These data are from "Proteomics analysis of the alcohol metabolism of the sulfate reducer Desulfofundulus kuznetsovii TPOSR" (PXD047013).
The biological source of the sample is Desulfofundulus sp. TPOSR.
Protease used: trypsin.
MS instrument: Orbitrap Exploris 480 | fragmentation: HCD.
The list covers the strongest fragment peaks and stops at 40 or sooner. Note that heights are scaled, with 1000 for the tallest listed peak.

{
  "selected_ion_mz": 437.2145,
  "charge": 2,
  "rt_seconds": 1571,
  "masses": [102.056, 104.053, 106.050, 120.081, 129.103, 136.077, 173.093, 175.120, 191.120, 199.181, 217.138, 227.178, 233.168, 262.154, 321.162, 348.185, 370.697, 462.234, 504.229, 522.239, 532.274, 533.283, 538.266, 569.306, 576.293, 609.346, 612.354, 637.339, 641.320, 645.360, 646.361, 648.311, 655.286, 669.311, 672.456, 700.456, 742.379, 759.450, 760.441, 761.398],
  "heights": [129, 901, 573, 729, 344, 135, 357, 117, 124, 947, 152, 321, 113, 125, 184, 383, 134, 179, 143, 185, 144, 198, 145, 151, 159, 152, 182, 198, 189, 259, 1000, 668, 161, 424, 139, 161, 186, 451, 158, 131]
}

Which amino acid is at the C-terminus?
Serine, i.e. S.

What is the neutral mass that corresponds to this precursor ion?
The neutral mass is 872.414 Da, from (m/z − 1.00728) × 2.

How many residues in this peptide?
The peptide has 7 residues.

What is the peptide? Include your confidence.
MDKFFVS
Probability correct: 95%

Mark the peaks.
{"104.053": "M immonium", "106.050": "y1", "120.081": "F immonium", "504.229": "b4-H2O", "522.239": "b4", "538.266": "int. DKFF", "609.346": "y5-H2O", "669.311": "b5", "742.379": "y6"}

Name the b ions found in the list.
b4 and b5.

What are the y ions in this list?
y1 and y6.

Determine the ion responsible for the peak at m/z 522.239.
Identity of m/z 522.239: b4 - the first 4 residues (MDKF), charge 1+.

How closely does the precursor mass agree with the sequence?
We calculate m/z 437.2124, so the error is +4.8 ppm.